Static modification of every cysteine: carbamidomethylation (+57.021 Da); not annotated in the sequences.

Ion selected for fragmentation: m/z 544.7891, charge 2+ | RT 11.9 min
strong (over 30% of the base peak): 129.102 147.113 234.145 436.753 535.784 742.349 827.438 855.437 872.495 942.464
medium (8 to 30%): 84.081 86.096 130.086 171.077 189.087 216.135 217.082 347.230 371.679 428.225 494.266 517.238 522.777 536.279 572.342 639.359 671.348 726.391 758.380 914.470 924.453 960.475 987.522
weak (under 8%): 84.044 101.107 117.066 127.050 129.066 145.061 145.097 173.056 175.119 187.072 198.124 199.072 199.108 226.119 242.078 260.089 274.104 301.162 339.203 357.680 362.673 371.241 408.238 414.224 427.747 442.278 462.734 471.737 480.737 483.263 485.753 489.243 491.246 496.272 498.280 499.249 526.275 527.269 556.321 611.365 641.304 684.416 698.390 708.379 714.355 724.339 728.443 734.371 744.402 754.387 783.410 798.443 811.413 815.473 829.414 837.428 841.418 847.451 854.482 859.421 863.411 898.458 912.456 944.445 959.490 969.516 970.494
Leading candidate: TDGSRPQLSK 0.99
Modified residues: none; Error: +1.3 ppm; Explained intensity: 77%; Cleavages seen: 8 of 9; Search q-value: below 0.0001; Source protein: Ser/Thr phosphatase family protein (TGME49_297650, S8GJY7); Protein positions: 257-266; Organism: Toxoplasma gondii; Observed mass: 1087.564 Da
Peaks accounted for: 84.044 [imm Q-NH3]; 84.081 [imm K-NH3]; 86.096 [imm L/I]; 101.107 [imm K]; 117.066 [internal-GS-CO]; 127.050 [internal-GS-H2O]; 129.102 [y1-H2O]; 130.086 [y1-NH3]; 145.061 [internal-GS]; 147.113 [y1]; 173.056 [internal-DG]; 189.087 [a2]; 198.124 [internal-PQ-CO]; 199.072 [b2-H2O]; 216.135 [y2-H2O]; 217.082 [b2]; 226.119 [internal-PQ]; 234.145 [y2]; 242.078 [internal-DGS-H2O]; 260.089 [internal-DGS]; 274.104 [b3]; 301.162 [internal-GSR]; 339.203 [internal-PQL]; 347.230 [y3]; 362.673 [b7-H2O++]; 371.679 [b7++]; 408.238 [y7++]; 427.747 [y8-H2O++]; 428.225 [b8++]; 436.753 [y8++]; 462.734 [b9-H2O++]; 471.737 [b9++]; 485.753 [y9-NH3++]; 489.243 [a5]; 494.266 [y9++]; 517.238 [b5]; 535.784 [parent-H2O++]; 536.279 [parent-NH3++]; 572.342 [y5]; 714.355 [a7]; 724.339 [b7-H2O]; 728.443 [y6]; 742.349 [b7]; 798.443 [y7-NH3]; 815.473 [y7]; 827.438 [a8]; 837.428 [b8-H2O]; 854.482 [y8-H2O]; 855.437 [b8]; 872.495 [y8]; 914.470 [a9]; 924.453 [b9-H2O]; 942.464 [b9]; 969.516 [y9-H2O]; 970.494 [y9-NH3]; 987.522 [y9]

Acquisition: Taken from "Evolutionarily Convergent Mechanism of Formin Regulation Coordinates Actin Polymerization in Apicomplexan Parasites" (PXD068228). The sample is from Toxoplasma gondii ME49. The proteins underwent trypsin digestion. The mass spectrometer was Orbitrap Eclipse.